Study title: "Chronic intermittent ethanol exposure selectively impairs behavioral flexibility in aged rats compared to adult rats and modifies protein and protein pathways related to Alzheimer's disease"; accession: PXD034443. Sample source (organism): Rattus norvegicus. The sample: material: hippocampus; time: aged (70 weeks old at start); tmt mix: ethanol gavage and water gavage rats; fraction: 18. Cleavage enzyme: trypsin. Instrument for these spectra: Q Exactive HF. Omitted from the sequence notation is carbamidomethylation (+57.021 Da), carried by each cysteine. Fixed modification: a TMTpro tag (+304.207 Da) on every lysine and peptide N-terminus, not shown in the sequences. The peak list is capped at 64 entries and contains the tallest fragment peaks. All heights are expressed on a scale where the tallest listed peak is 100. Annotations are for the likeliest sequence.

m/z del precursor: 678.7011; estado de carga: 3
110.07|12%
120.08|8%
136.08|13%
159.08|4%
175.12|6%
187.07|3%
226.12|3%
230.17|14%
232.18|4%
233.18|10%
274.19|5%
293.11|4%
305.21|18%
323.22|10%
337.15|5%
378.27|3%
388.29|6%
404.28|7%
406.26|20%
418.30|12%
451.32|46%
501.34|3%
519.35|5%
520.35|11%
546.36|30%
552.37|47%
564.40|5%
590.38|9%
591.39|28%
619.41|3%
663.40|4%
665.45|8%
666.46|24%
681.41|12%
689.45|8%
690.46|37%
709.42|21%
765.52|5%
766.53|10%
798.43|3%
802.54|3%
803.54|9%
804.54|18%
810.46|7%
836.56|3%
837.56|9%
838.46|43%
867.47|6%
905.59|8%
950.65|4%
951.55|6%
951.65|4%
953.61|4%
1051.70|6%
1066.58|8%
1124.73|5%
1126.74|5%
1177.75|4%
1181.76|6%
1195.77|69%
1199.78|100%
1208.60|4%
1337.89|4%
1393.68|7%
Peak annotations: 451.32 y1 | 552.37 y2 | 681.41 y3 | 867.47 y5 | 418.30 b1 | 546.36 b2 | 709.42 b3 | 838.46 b4 | 951.55 b5 | 1066.58 b6 | 663.40 y3-H2O | 136.08 Y immonium | 305.21 cleaved tag
Call: LQYEIDTGEETK
Match confidence: secure, 99%
Close rivals: none
Mods: only the fixed ones; Precursor mass error: +0.0 ppm; Backbone bonds with an ion: 10 of 11; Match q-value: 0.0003; Protein: Heat shock 70 kDa protein 14 (Hspa14, Q6AYB4); Residues: 98-109; Taxon: Rattus norvegicus; Order taken from the database: G8-E9
Likely also present: TLAVITK (2+, m/z 677.45): 519.35 b2 | 590.38 b3 | 665.45 y3 | 689.45 b4 | 802.54 b5